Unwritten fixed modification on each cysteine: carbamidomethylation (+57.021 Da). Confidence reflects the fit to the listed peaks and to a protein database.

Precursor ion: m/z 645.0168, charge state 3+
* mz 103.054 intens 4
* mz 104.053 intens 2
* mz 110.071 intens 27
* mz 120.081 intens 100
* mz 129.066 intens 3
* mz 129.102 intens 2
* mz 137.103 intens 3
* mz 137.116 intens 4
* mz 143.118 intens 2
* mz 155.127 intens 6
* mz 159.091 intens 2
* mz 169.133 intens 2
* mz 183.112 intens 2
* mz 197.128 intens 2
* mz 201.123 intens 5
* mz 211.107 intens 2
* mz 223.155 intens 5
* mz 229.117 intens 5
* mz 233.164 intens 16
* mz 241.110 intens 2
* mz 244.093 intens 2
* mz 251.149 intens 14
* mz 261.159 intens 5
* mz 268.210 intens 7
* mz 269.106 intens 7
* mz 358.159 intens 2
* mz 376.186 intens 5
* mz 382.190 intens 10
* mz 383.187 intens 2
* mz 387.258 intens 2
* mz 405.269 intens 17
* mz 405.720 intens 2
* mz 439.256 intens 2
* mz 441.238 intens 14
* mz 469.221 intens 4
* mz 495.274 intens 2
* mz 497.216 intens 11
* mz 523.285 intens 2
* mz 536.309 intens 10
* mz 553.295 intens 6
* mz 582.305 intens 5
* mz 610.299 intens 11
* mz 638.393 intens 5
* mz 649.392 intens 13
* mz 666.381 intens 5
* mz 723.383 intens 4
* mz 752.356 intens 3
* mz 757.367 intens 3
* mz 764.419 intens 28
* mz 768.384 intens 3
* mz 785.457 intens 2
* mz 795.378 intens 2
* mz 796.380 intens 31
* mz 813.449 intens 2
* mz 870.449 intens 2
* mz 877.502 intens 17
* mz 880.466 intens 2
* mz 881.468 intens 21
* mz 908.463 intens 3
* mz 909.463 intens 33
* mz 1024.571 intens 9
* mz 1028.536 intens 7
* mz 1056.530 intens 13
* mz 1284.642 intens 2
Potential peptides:
  AGDLR(+10.01)DTGIFLDLMHLK(+8.01) (confidence 0.99)
Theoretical neutral mass: 1932.0258 Da; Error: +1.4 ppm; Intensity explained: 82%; Cleavages seen: 12 of 16; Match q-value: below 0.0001; Observed mass: 1932.029 Da; Order taken from the database: A1-G2, L4-R5, D6-G8
Fragment ions:
F immonium	120.081
b9+	909.463
b8+	796.380
y6+	764.419
H immonium	110.071
a9+	881.468
y7+	877.502
y3+	405.269
IF-CO internal	233.164
HL internal	251.149
b10+	1056.530
y5+	649.392
DLMH internal	497.216
LMH internal	382.190
y4+	536.309
y8+	1024.571
a10+	1028.536
y2+	268.210
MH internal	269.106
y1+	155.127
DL internal	229.117
FLD internal	376.186
HL-CO internal	223.155
DL-CO internal	201.123
IF internal	261.159
y1-H2O+	137.116
a8+	768.384
b2+	129.066
LMHL internal	495.274
b12+	1284.642
R(+10.01)DT internal	383.187
b3+	244.093
MH-CO internal	241.110
M immonium	104.053
y7++	439.256
b5+	523.285
y3-H2O+	387.258

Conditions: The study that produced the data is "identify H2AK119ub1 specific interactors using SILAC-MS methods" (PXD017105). Species of origin: Homo sapiens. The digest was prepared with trypsin. The peptide ions were fragmented by HCD; the mass spectrometer was Q Exactive.